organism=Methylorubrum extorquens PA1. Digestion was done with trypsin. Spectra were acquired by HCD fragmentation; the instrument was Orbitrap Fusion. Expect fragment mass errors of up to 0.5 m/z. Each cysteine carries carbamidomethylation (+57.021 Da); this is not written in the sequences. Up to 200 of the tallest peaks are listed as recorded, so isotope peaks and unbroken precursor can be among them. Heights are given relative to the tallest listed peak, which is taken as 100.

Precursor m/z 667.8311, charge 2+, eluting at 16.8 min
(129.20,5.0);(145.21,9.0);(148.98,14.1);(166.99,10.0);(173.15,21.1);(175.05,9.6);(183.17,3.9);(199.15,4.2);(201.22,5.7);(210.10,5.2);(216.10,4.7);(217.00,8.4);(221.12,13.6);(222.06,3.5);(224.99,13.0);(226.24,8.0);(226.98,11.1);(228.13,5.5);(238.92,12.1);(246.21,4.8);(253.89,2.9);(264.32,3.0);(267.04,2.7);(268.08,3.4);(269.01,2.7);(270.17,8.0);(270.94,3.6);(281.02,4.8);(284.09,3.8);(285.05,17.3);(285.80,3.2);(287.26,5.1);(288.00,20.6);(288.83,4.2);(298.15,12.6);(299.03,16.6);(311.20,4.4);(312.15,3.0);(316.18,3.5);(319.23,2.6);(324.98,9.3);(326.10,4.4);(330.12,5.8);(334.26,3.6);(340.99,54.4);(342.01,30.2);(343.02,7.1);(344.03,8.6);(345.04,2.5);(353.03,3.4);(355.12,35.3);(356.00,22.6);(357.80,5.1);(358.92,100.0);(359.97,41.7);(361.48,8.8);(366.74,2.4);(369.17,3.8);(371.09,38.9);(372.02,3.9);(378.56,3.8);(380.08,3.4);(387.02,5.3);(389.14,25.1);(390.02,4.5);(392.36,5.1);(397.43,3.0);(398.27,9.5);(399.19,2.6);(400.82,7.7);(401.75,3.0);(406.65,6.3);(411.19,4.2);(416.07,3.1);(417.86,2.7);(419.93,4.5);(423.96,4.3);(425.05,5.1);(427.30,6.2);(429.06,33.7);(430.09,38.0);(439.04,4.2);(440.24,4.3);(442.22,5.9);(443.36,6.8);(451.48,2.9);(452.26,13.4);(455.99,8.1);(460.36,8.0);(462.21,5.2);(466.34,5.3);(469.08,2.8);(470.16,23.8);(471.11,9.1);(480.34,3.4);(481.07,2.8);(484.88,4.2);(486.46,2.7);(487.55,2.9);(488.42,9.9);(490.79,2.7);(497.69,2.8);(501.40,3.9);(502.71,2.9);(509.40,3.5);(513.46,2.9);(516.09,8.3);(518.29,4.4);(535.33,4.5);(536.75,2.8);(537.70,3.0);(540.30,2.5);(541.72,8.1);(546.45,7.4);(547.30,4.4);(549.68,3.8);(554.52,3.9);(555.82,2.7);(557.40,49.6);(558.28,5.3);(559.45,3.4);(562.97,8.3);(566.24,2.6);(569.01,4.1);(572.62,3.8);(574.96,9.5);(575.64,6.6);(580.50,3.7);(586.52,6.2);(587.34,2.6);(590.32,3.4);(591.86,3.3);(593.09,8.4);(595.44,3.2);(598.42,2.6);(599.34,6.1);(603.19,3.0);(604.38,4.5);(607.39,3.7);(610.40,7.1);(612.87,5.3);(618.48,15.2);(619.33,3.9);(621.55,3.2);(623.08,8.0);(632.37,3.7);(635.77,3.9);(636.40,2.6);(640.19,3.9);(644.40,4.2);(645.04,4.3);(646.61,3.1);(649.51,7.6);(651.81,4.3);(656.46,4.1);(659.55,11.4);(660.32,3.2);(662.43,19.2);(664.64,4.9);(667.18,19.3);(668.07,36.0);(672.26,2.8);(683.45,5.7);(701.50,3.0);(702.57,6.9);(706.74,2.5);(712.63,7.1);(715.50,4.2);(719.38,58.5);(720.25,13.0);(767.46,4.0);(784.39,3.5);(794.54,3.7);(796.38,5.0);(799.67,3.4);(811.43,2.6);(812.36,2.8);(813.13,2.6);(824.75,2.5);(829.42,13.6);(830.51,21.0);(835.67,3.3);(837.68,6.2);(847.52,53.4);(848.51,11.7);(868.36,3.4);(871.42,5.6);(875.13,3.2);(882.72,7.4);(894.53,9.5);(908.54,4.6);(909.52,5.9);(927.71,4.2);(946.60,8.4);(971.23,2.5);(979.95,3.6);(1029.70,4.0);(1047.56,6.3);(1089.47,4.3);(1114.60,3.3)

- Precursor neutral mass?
  A neutral mass of 1333.648 Da follows from (m/z − 1.00728) × 2.

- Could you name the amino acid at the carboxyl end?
  The residue is arginine (R).

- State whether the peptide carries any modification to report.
  No modifications to list.

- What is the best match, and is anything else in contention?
    TADTVQGSTDLAR - 99%

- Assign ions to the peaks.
  719.38 is y7; 847.52 is y8; 371.09 is b4-H2O; 389.14 is b4; 470.16 is b5-H2O; 173.15 is b2; 288.00 is b3; 662.43 is y6; 829.42 is y8-H2O; 720.25 is y7 isotope; 848.51 is y8 isotope; 488.42 is b5; 175.05 is y1; 471.11 is b5-H2O isotope; 145.21 is a2; 946.60 is y9; 270.17 is b3-H2O; 460.36 is a5; 1047.56 is y10; 246.21 is y2; 390.02 is b4 isotope; 1089.47 is b11; 372.02 is b4-H2O isotope

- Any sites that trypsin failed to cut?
  Zero missed sites.

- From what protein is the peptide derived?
  Granule-associated 20 kDa protein (gap20, Q8GPL9), residues 38 to 50 (not unique: other genes encoding it, 1).

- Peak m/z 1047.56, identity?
  Ion: y10. m/z: 1047.56. Corresponds to the last 10 residues (TVQGSTDLAR), charge 1+.

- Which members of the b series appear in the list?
  b2, b3, b4, b5 and b11.